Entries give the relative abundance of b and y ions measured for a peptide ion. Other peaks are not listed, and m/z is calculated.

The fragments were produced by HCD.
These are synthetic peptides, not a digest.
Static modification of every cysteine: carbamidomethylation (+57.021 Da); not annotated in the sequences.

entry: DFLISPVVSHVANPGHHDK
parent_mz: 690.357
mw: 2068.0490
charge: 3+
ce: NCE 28
MZ: [262.140, 263.103, 376.187, 399.199, 489.271, 556.273, 576.303, 599.789, 649.323, 690.370, 698.858, 747.384, 790.900, 804.375, 847.442, 875.412, 903.984, 958.524, 974.480, 1111.539, 1198.571, 1297.640]
rel_int: [0.010, 0.590, 0.430, 0.050, 0.060, 0.020, 0.040, 0.040, 0.040, 0.490, 0.020, 0.460, 1.000, 0.040, 0.700, 0.090, 0.310, 0.010, 0.040, 0.030, 0.050, 0.020]
label: ["y2", "b2", "b3", "y3", "b4", "y10^2+", "b5", "y11^2+", "y12^2+", "b13^2+", "y13^2+", "y14^2+", "y15^2+", "y7", "y16^2+", "y8", "y17^2+", "b9", "y9", "y10", "y11", "y12"]

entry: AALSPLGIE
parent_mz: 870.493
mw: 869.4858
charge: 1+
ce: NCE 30
MZ: [143.081, 148.060, 256.166, 318.166, 343.198, 431.250, 440.250, 528.303, 553.334, 610.356, 615.335, 723.440]
rel_int: [0.030, 0.050, 0.110, 0.070, 0.150, 0.030, 0.080, 1.000, 0.050, 0.200, 0.180, 0.070]
label: ["b2", "y1", "b3", "y3", "b4", "y4", "b5", "y5", "b6", "b7", "y6", "b8"]

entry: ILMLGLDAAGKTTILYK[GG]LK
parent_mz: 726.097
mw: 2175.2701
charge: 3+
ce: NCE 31
MZ: [147.113, 227.175, 260.197, 358.216, 471.300, 502.335, 528.321, 611.382, 639.893, 665.398, 675.411, 710.930, 768.443, 778.482, 824.985, 853.496, 891.566, 910.038, 975.558, 992.614, 1032.100, 1093.662, 1278.778, 1349.815]
rel_int: [0.090, 0.750, 0.080, 0.180, 0.030, 0.090, 0.030, 0.030, 0.030, 0.180, 0.050, 0.110, 0.120, 0.160, 0.120, 0.840, 0.060, 0.660, 1.000, 0.050, 0.200, 0.130, 0.080, 0.040]
label: ["y1", "b2", "y2", "b3", "b4", "y3", "b5", "y9^2+", "y10^2+", "y4", "y11^2+", "y12^2+", "y13^2+", "y5", "y14^2+", "y15^2+", "y6", "y16^2+", "y17^2+", "y7", "y18^2+", "y8", "y10", "y11"]

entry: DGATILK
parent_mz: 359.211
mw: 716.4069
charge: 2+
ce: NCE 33
MZ: [147.113, 173.056, 244.093, 260.197, 345.140, 373.281, 474.329, 545.366, 602.387]
rel_int: [1.000, 0.590, 0.080, 0.980, 0.080, 0.260, 0.490, 0.240, 0.540]
label: ["y1", "b2", "b3", "y2", "b4", "y3", "y4", "y5", "y6"]

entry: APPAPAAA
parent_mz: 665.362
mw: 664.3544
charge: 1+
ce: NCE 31
MZ: [169.097, 266.150, 329.182, 337.187, 434.240, 497.272, 505.277, 576.314, 594.325]
rel_int: [0.510, 1.000, 0.190, 0.730, 0.100, 0.100, 0.090, 0.090, 0.320]
label: ["b2", "b3", "y4", "b4", "b5", "y6", "b6", "b7", "y7"]